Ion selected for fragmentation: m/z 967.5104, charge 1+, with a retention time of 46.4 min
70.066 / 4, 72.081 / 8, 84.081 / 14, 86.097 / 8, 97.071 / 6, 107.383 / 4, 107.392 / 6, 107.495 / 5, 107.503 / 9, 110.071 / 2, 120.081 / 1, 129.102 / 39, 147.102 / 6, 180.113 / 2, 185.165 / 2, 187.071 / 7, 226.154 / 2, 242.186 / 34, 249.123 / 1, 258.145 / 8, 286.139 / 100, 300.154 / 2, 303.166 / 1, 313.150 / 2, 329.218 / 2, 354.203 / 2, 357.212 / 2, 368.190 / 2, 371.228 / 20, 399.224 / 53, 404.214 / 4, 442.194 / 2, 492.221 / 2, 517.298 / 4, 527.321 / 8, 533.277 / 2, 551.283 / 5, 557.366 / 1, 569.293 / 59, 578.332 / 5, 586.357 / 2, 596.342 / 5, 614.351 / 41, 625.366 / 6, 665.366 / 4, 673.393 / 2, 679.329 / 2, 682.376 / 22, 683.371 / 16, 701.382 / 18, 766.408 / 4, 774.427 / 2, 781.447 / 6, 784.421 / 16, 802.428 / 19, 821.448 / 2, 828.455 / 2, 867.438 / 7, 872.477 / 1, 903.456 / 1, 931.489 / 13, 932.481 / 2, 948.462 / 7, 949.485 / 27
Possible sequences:
1. GEVLKSSTF [0.50]
2. GEVIKSSTF [0.50]
Mass alone cannot separate the I and L versions.
Identified fragments (best match):
* 72.081 = imm. V
* 84.081 = imm. K-NH3
* 86.097 = imm. L/I
* 120.081 = imm. F
* 187.071 = b2
* 242.186 = int. LK
* 249.123 = y2-H2O
* 258.145 = a3
* 286.139 = b3
* 303.166 = int. KSS
* 329.218 = int. LKS
* 371.228 = a4
* 399.224 = b4
* 404.214 = int. KSST
* 527.321 = b5
* 551.283 = y5-H2O
* 569.293 = y5
* 586.357 = a6
* 596.342 = b6-H2O
* 614.351 = b6
* 682.376 = y6
* 683.371 = b7-H2O
* 701.382 = b7
* 781.447 = y7
* 784.421 = b8-H2O
* 802.428 = b8

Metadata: Sample organism: Homo sapiens. The study asks how the aminopeptidase ERAP2 shapes the peptide repertoire presented by HLA-B*40:02, an MHC class I allele linked to ankylosing spondylitis. HLA-B*40:02-bound peptides from wild-type and CRISPR ERAP2-knockout C1R-B*40:02 transfectant cells were compared by label-free quantitative LC-MS/MS, with three independent preparations per cell line. Conditions of this sample: strain: HMy2.C1R transfected with HLA-B*40:02; material: B lymphoblastoid cells; extract: HLA class I-bound peptides (W6/32 immunoaffinity, acid elution). No enzymatic digestion preceded the measurement of these peptides. Data were collected with HCD fragmentation on Q Exactive.